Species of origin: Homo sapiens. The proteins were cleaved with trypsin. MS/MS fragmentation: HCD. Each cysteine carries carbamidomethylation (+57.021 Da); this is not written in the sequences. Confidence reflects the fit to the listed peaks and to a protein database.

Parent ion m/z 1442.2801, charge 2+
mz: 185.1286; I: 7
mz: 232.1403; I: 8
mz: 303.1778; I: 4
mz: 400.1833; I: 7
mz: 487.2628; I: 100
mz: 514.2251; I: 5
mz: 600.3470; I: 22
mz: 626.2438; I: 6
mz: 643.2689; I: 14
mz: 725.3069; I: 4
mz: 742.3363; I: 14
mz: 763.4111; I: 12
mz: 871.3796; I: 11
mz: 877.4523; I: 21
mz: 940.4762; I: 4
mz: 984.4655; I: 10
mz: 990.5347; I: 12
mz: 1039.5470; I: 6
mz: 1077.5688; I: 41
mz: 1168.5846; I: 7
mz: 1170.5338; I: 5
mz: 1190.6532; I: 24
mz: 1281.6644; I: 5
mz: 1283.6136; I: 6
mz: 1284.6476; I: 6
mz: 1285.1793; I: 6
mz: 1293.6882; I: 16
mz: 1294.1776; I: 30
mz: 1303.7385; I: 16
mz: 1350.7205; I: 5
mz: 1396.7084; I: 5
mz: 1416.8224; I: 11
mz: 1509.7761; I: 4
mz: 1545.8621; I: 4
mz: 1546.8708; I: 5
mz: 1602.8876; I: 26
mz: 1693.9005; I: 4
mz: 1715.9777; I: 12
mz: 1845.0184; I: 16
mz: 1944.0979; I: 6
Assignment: ALIPSSQNEVELGELLLSLNYLPSAGR (confidence 0.99)
PTMs: none
Formula: C128H211N33O42
Share of listed intensity explained: 76%
Cleavages seen: 17 of 26
Order taken from the database: A1-L2, I3-E9, P23-S24, G26-R27
Marked peaks:
- y2, 232.1403
- y3, 303.1778
- y5, 487.2628
- y6, 600.3470
- y7, 763.4111
- y8, 877.4523
- y9, 990.5347
- y10, 1077.5688
- y11, 1190.6532
- y12, 1303.7385
- y13, 1416.8224
- y14, 1545.8621
- y15, 1602.8876
- y16, 1715.9777
- y17, 1845.0184
- y18, 1944.0979
- b2, 185.1286
- b9, 940.4762
- b10, 1039.5470
- b11, 1168.5846
- b12, 1281.6644
- b16, 1693.9005
- internal PSSQ, 400.1833
- internal PSSQN, 514.2251
- internal PSSQNE, 643.2689
- y14 M+1, 1546.8708